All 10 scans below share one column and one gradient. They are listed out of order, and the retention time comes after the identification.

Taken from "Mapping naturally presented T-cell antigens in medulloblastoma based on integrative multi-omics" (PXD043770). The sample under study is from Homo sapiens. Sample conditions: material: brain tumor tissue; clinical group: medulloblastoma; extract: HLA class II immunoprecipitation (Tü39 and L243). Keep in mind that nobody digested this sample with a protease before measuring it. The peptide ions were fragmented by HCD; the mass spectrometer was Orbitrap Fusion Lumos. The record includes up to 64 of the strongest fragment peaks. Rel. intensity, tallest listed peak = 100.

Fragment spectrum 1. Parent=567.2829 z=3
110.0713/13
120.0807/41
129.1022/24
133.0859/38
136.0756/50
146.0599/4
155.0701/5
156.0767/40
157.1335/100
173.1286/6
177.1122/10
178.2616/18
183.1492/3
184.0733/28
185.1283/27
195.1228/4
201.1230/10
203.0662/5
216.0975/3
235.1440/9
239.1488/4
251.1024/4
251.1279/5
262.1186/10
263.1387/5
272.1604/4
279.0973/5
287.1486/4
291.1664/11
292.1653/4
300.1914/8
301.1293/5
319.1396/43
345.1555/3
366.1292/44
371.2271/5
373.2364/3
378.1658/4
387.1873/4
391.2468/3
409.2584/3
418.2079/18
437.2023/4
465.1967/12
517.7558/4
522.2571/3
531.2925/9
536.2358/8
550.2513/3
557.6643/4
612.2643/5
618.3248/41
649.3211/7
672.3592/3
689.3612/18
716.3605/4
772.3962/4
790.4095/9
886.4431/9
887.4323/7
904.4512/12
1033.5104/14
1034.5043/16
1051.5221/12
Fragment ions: 156.0767 [y1 +H], 319.1396 [y2 +Y], 418.2079 [y3 +V], 531.2925 [y4 +L], 618.3248 [y5 +S], 689.3612 [y6 +A], 790.4095 [y7 +T], 904.4512 [y8 +N], 1051.5221 [y9 +F], 185.1283 [b2 +AI], 272.1604 [b3 +S], 387.1873 [b4 +D], 550.2513 [b5 +Y], 649.3211 [b6 +V], 301.1293 [y2-H2O], 772.3962 [y7-H2O], 886.4431 [y8-H2O], 887.4323 [y8-NH3], 1033.5104 [y9-H2O], 517.7558 [y9-NH3²⁺], 157.1335 [a2], 522.2571 [a5], 173.1286 [int. IS-CO], 201.1230 [int. IS], 203.0662 [int. SD], 216.0975 [int. NT], 235.1440 [int. YV-CO], 251.1024 [int. DY-CO], 262.1186 [int. FN], 263.1387 [int. YV], 279.0973 [int. DY], 300.1914 [int. SLV], 366.1292 [int. SDY], 371.2271 [int. ASLV], 378.1658 [int. DYV], 465.1967 [int. SDYV], 110.0713 [Imm-H], 120.0807 [Imm-F], 136.0756 [Imm-Y]
Peptide call: AISDYVFNTASLVYH
Probability: 99%
Eluted at 82.0 min

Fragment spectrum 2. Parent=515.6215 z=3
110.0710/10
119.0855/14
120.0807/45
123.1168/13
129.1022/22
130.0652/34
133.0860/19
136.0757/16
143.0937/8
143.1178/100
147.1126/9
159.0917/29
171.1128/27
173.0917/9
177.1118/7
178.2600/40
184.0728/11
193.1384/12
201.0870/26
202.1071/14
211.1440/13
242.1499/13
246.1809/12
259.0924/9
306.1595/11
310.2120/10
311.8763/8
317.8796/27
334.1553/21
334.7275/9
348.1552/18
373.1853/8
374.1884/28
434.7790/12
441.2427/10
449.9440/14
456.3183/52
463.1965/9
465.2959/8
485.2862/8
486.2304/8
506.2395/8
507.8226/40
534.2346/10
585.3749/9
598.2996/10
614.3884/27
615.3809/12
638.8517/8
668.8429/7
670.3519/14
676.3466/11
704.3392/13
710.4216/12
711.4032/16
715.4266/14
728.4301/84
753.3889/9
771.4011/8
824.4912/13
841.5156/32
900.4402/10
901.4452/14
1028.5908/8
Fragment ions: 147.1126 [y1 +K], 246.1809 [y2 +V], 456.3183 [y4 +PL], 614.3884 [y6 +GT], 728.4301 [y7 +N], 841.5156 [y8 +I], 171.1128 [b2 +GI], 242.1499 [b3 +A], 704.3392 [b6 +EFW], 129.1022 [y1-H2O], 710.4216 [y7-H2O], 711.4032 [y7-NH3], 824.4912 [y8-NH3], 143.1178 [a2], 676.3466 [a6], 173.0917 [int. AE-CO], 201.0870 [int. AE], 211.1440 [int. PL], 306.1595 [int. FW-CO], 310.2120 [int. PLV], 334.1553 [int. FW], 348.1552 [int. AEF], 463.1965 [int. EFW], 534.2346 [int. AEFW], 120.0807 [Imm-F], 159.0917 [Imm-W]
Peptide call: GIAEFWINGTPLVK
Probability: 99%
Eluted at 80.1 min

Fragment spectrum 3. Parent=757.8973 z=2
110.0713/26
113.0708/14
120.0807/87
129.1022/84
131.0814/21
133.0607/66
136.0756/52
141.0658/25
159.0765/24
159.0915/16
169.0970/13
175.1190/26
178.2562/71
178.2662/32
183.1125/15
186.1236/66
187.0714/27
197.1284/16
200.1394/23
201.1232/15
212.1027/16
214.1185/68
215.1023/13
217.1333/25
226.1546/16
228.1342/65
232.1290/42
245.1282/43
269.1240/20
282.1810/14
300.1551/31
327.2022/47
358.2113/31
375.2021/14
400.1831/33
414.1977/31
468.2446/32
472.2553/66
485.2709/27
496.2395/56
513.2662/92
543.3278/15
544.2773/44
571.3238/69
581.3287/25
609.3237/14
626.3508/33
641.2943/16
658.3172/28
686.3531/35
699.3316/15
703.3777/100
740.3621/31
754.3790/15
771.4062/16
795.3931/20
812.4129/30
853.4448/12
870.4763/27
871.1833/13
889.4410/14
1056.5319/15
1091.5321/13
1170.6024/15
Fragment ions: 133.0607 [y1 +N], 232.1290 [y2 +V], 703.3777 [y6], 889.4410 [y8 +GE], 187.0714 [b2 +GE], 300.1551 [b3 +I], 414.1977 [b4 +N], 513.2662 [b5 +V], 626.3508 [b6 +I], 812.4129 [b8 +GE], 1056.5319 [b10 +PF], 214.1185 [y2-H2O], 215.1023 [y2-NH3], 686.3531 [y6-NH3], 496.2395 [b5-NH3], 609.3237 [b6-NH3], 795.3931 [b8-NH3], 159.0765 [a2], 485.2709 [a5], 327.2022 [int. INV], 358.2113 [int. PFL], 375.2021 [int. FLN], 472.2553 [int. PFLN], 571.3238 [int. PFLNV], 120.0807 [Imm-F]
Peptide call: GEINVIGEPFLNVN
Probability: 99%
Eluted at 86.2 min

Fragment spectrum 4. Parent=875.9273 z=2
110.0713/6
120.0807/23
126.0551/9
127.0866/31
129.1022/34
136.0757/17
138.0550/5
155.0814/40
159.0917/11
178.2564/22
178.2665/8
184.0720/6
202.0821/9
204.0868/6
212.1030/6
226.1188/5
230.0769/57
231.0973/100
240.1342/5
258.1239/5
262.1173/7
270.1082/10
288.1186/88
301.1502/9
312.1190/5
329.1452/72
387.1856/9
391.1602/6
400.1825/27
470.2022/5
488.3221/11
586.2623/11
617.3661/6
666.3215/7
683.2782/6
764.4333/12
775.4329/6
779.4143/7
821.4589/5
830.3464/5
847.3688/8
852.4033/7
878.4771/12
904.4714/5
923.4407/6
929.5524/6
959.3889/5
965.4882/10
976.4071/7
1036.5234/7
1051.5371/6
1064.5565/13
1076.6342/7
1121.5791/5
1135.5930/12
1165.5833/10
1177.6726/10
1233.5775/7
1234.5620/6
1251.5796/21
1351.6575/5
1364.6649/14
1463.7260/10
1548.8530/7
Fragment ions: 231.0973 [y2 +PD], 288.1186 [y3 +G], 387.1856 [y4 +V], 775.4329 [y7 +KFL], 904.4714 [y8 +E], 1051.5371 [y9 +F], 1165.5833 [y10 +N], 1351.6575 [y11 +W], 230.0769 [b2 +ND], 329.1452 [b3 +V], 400.1825 [b4 +A], 586.2623 [b5 +W], 847.3688 [b7 +NF], 976.4071 [b8 +E], 1251.5796 [b10 +KF], 1364.6649 [b11 +L], 1463.7260 [b12 +V], 270.1082 [y3-H2O], 312.1190 [b3-NH3], 683.2782 [b6-NH3], 830.3464 [b7-NH3], 959.3889 [b8-NH3], 1233.5775 [b10-H2O], 1234.5620 [b10-NH3], 202.0821 [a2], 301.1502 [a3], 127.0866 [int. GP-CO], 155.0814 [int. GP], 258.1239 [int. AW], 262.1173 [int. NF], 391.1602 [int. NFE], 488.3221 [int. KFLV], 120.0807 [Imm-F], 159.0917 [Imm-W]
Peptide call: NDVAWNFEKFLVGPD
Probability: 99%
Eluted at 89.7 min

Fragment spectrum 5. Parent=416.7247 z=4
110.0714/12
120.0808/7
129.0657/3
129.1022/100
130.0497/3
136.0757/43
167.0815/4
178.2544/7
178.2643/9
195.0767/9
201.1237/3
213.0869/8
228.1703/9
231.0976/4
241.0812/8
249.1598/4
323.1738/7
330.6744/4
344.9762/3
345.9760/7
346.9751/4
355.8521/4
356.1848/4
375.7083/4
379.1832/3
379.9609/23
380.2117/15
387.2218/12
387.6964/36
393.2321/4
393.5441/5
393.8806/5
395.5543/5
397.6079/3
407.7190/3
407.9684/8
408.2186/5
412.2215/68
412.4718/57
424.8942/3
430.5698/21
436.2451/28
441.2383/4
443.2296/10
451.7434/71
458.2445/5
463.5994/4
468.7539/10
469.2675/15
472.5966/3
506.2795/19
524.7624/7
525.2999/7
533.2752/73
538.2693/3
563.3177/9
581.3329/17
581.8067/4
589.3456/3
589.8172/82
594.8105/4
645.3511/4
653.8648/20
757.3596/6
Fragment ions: 330.6744 [y5²⁺], 387.6964 [y6²⁺ +N], 451.7434 [y7²⁺ +K], 533.2752 [y8²⁺ +Y], 355.8521 [y8³⁺], 589.8172 [y9²⁺ +L], 393.5441 [y9³⁺], 653.8648 [y10²⁺ +K], 436.2451 [y10³⁺], 469.2675 [y11³⁺ +V], 506.2795 [b12³⁺], 130.0497 [y1-H2O], 757.3596 [y6-NH3], 379.1832 [y6-NH3²⁺], 443.2296 [y7-NH3²⁺], 524.7624 [y8-NH3²⁺], 645.3511 [y10-NH3²⁺], 241.0812 [b2-H2O], 581.3329 [b5-H2O], 231.0976 [a2], 412.2215 [prec-H2O⁴⁺], 412.4718 [prec-NH3⁴⁺], 228.1703 [int. VK], 136.0757 [Imm-Y], 356.1848 [y8³⁺ isotope], 393.8806 [y9³⁺ isotope]
Peptide call: EEVKLYKNARERE
Probability: 99%
Eluted at 22.1 min

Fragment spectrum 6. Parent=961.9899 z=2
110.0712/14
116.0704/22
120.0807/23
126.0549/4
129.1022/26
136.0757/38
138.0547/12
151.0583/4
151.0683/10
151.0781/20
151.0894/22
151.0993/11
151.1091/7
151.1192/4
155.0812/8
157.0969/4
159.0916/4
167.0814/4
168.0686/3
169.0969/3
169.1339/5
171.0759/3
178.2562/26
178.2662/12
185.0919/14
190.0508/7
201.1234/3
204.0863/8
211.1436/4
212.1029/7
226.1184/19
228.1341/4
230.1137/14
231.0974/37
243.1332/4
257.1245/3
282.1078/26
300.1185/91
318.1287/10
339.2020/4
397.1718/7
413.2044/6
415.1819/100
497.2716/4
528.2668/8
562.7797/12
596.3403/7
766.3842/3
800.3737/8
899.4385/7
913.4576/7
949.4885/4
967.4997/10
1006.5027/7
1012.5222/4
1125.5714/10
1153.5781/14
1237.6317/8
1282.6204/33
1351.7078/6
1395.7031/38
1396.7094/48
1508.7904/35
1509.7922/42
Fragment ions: 116.0704 [y1 +P], 231.0974 [y2 +D], 318.1287 [y3 +S], 415.1819 [y4 +P], 528.2668 [y5 +I], 497.2716 [b5], 596.3403 [b6 +V], 967.4997 [b9 +FSH], 1153.5781 [b10 +W], 1282.6204 [b11 +E], 1395.7031 [b12 +I], 1508.7904 [b13 +I], 300.1185 [y3-H2O], 397.1718 [y4-H2O], 949.4885 [b9-H2O], 228.1341 [a3], 157.0969 [int. SP-CO], 167.0814 [int. SP-H2O], 185.0919 [int. SP], 211.1436 [int. IP], 226.1184 [int. PQ], 243.1332 [int. EI], 339.2020 [int. PQL], 413.2044 [int. IPSD], 110.0712 [Imm-H], 120.0807 [Imm-F], 159.0916 [Imm-W], 1396.7094 [b12 isotope], 1509.7922 [b13 isotope]
Peptide call: ASPQLVFSHWEIIPSDP
Probability: 99%
Eluted at 84.1 min

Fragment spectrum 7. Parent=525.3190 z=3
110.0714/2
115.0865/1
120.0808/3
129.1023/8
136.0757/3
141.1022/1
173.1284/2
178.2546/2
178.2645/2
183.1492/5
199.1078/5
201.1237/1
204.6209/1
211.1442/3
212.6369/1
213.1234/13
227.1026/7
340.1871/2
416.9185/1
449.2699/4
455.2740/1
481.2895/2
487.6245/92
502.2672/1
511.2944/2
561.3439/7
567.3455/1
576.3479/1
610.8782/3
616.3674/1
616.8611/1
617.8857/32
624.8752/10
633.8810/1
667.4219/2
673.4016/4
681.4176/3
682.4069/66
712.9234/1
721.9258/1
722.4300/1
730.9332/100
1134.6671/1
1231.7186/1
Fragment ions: 213.1234 [y2 +PP], 561.3439 [y10²⁺], 617.8857 [y11²⁺ +I], 682.4069 [y12²⁺ +E], 455.2740 [y12³⁺], 730.9332 [y13²⁺ +P], 487.6245 [y13³⁺], 211.1442 [b2 +LP], 340.1871 [b3 +E], 576.3479 [b10²⁺], 624.8752 [b11²⁺ +P], 681.4176 [b12²⁺ +L], 673.4016 [y12-H2O²⁺], 721.9258 [y13-H2O²⁺], 1134.6671 [b10-NH3], 567.3455 [b10-H2O²⁺], 1231.7186 [b11-NH3], 616.3674 [b11-NH3²⁺], 183.1492 [a2], 173.1284 [int. IS-CO], 199.1078 [int. PE-CO], 201.1237 [int. IS], 227.1026 [int. PE], 722.4300 [y13-H2O²⁺ isotope]
Peptide call: LPEISSIRRVPLPP
Probability: 99%
Eluted at 60.6 min

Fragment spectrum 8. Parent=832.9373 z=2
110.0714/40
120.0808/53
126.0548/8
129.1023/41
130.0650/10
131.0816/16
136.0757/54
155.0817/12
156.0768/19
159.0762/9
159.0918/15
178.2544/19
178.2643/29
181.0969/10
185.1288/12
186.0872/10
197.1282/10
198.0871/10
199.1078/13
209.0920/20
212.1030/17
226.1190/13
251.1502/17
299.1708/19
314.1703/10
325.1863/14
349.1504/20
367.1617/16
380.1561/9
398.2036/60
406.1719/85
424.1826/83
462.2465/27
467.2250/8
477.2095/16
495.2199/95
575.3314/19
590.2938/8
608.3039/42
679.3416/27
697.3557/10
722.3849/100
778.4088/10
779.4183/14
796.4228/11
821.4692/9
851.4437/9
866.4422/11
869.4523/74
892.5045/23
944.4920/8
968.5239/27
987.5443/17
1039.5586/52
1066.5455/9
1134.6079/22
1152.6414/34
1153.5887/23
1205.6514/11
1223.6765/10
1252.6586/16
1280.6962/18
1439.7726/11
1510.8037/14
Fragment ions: 398.2036 [y3 +HLE], 722.3849 [y6 +PNI], 869.4523 [y7 +F], 968.5239 [y8 +V], 1039.5586 [y9 +A], 1152.6414 [y10 +L], 1223.6765 [y11 +A], 1280.6962 [y12 +G], 697.3557 [b8], 796.4228 [b9 +V], 851.4437 [y7-H2O], 209.0920 [b2-H2O], 367.1617 [b4-H2O], 424.1826 [b5-H2O], 495.2199 [b6-H2O], 608.3039 [b7-H2O], 679.3416 [b8-H2O], 778.4088 [b9-H2O], 199.1078 [a2], 131.0816 [int. GT-CO], 155.0817 [int. PG], 159.0762 [int. GT], 212.1030 [int. PN], 251.1502 [int. IH], 325.1863 [int. PNI], 462.2465 [int. PNIH], 575.3314 [int. PNIHL], 110.0714 [Imm-H], 120.0808 [Imm-F]
Peptide call: EPGTGALAVFPNIHLE
Probability: 99%
Probably mixed in: LAEFAFSLYRQLAH, charge 2, m/z 833.44; its peaks: 156.0768 [y1], 185.1288 [b2], 314.1703 [b3], 987.5443 [y8], 1134.6079 [y9], 1205.6514 [y10], 1439.7726 [b12], 1510.8037 [b13]
Eluted at 79.5 min

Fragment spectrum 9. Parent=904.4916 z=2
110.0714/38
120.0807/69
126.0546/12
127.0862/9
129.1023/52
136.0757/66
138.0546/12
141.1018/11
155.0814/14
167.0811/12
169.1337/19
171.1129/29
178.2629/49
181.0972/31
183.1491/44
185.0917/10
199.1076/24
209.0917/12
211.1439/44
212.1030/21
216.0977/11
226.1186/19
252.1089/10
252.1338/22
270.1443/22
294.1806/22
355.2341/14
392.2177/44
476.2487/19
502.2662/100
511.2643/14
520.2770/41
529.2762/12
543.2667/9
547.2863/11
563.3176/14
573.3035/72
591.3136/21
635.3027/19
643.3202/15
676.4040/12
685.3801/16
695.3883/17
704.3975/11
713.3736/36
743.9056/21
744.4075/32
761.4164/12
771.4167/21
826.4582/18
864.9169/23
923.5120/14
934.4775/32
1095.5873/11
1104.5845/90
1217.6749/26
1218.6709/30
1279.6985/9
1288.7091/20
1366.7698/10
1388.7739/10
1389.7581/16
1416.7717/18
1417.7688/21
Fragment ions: 392.2177 [y3 +PLY], 529.2762 [y4 +H], 643.3202 [y5 +N], 771.4167 [y6 +K], 934.4775 [y7 +Y], 1104.5845 [y9 +GL], 1217.6749 [y10 +I], 1288.7091 [y11 +A], 1389.7581 [y12 +T], 695.3883 [y12²⁺], 743.9056 [y13²⁺ +P], 209.0917 [b2 +(pyro)-QP], 520.2770 [b5 +LPT], 591.3136 [b6 +A], 704.3975 [b7 +I], 761.4164 [b8 +G], 1279.6985 [b12], 1416.7717 [b13 +H], 511.2643 [y4-H2O], 502.2662 [b5-H2O], 573.3035 [b6-H2O], 181.0972 [a2], 294.1806 [a3], 563.3176 [a6], 676.4040 [a7], 1388.7739 [a13], 171.1129 [int. IG], 183.1491 [int. PL-CO], 199.1076 [int. PT], 211.1439 [int. PL], 252.1089 [int. NH], 252.1338 [int. PTA-H2O], 270.1443 [int. PTA], 355.2341 [int. AIGL], 543.2667 [int. YKNH], 110.0714 [Imm-H], 136.0757 [Imm-Y], 744.4075 [y13²⁺ isotope], 1218.6709 [y10 isotope], 1417.7688 [b13 isotope]
Peptide call: (pyro)-QPLPTAIGLYKNHPLY
Probability: 99%
Eluted at 77.9 min

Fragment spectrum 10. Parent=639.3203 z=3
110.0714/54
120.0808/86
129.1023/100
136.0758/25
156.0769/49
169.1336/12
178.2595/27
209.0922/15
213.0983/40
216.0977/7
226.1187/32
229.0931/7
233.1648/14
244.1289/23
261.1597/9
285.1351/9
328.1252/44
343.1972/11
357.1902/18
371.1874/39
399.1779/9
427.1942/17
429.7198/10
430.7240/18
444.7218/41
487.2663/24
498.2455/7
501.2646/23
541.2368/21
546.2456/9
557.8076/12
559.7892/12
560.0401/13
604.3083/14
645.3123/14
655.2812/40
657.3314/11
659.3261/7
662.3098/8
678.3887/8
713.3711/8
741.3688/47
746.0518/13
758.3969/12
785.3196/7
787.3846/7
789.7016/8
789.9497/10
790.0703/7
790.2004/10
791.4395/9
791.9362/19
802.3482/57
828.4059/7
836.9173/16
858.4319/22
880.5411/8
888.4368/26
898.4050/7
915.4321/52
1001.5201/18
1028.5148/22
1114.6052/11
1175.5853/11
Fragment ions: 156.0769 [y1 +H], 213.0983 [y2 +G], 328.1252 [y3 +D], 427.1942 [y4 +V], 541.2368 [y5 +N], 655.2812 [y6 +N], 802.3482 [y7 +F], 915.4321 [y8 +L], 1028.5148 [y9 +I], 1175.5853 [y10 +F], 787.3846 [y13²⁺ +NFH], 836.9173 [y14²⁺ +V], 244.1289 [b2 +DK], 343.1972 [b3 +V], 604.3083 [b5 +NF], 741.3688 [b6 +H], 371.1874 [b6²⁺], 888.4368 [b7 +F], 444.7218 [b7²⁺], 1001.5201 [b8 +I], 501.2646 [b8²⁺], 1114.6052 [b9 +L], 557.8076 [b9²⁺], 785.3196 [y7-NH3], 898.4050 [y8-NH3], 828.4059 [y14-NH3²⁺], 226.1187 [b2-H2O], 713.3711 [a6], 229.0931 [int. NN], 233.1648 [int. FI-CO], 261.1597 [int. FI], 285.1351 [int. FH], 399.1779 [int. NFH], 498.2455 [int. VNFH], 546.2456 [int. NFHF], 110.0714 [Imm-H], 120.0808 [Imm-F]
Peptide call: DKVNFHFILFNNVDGH
Probability: 99%
Eluted at 69.1 min